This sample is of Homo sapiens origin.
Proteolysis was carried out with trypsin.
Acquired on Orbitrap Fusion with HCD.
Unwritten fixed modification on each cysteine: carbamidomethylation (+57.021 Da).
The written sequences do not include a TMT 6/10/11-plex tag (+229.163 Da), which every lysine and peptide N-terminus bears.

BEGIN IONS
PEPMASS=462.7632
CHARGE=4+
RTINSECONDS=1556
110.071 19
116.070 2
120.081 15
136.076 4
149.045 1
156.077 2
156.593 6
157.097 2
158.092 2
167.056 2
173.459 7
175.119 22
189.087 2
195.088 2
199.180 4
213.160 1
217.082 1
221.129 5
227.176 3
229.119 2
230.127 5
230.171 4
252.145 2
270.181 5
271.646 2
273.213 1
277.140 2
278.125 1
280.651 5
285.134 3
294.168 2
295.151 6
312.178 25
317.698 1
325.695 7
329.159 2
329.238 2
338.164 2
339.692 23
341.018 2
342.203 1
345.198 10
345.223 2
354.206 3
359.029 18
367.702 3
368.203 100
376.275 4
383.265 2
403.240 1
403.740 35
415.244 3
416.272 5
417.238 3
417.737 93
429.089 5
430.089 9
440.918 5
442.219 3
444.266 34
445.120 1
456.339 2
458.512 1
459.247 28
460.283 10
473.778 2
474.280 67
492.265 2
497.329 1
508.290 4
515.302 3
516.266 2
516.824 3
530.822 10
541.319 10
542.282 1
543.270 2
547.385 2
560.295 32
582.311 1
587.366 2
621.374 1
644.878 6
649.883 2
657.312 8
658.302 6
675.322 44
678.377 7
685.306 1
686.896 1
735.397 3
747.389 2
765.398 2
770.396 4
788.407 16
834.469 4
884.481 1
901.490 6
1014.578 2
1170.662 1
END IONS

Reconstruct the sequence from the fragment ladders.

For precursor m/z 462.7632 and charge 4+: neutral mass 1847.024 Da.

Take water plus a proton (19.018) as the start and read the y series from the C-terminus:
y1 175.119: +156.101 = R
y2 312.178: +137.059 = H
y3 459.247: +147.069 = F
y4 560.295: +101.048 = T
y5 675.322: +115.027 = D
y6 788.407: +113.085 = L/I
y7 901.490: +113.083 = L/I
y8 1014.578: +113.088 = L/I
y(n) 1170.662: +156.084 = a gap consistent with R, or G + V
Step from the final y ion to the whole peptide (MH+): 677.37 = an unresolved gap

The b series is read from the N-terminus and starts from a proton (1.007):
b1 345.198: +344.191 = D with the terminal +229.16
b2 444.266: +99.068 = V
b3 541.319: +97.053 = P
b4 678.377: +137.058 = H
b5 735.397: +57.020 = G
b6 834.469: +99.072 = V

The matching peptide is DVPHGVLLLDTFHR; 1847.026 Da is its calculated mass. The steps do not tell L from I, so the letters chosen there are not shown by the ladders.

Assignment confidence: secure, 99%
Peak annotations: 368.203 b5++ | 417.737 b6++ | 474.280 b7++ | 675.322 y5 | 444.266 b2 | 560.295 y4 | 459.247 y3 | 312.178 y2 | 339.692 b4++ | 175.119 y1 | 110.071 imm H | 788.407 y6 | 120.081 imm F | 345.198 b1 | 541.319 b3 | 530.822 b8++ | 657.312 y5-H2O | 678.377 b4 | 901.490 y7 | 156.593 y2++ | 644.878 b10++ | 295.151 y2-NH3 | 270.181 int GVL | 280.651 y4++ | 230.127 y3++ | 416.272 a2 | 199.180 int LL-CO | 770.396 y6-H2O | 834.469 b6 | 230.171 intact tag | 285.134 int FH | 227.176 int LL | 735.397 b5 | 442.219 y3-NH3 | 1014.578 y8 | 338.164 y5++ | 189.087 int DT-CO | 157.097 int GV | 543.270 y4-NH3 | 158.092 y1-NH3 | 271.646 y4-H2O++ | 195.088 int HG | 329.159 y5-H2O++ | 383.265 int GVLL | 229.119 int LD | 294.168 y2-H2O | 587.366 b9++ | 458.512 precursor-NH3++++ | 213.160 int VL | 217.082 int DT | 342.203 int LLD | 542.282 y4-H2O | 1170.662 y10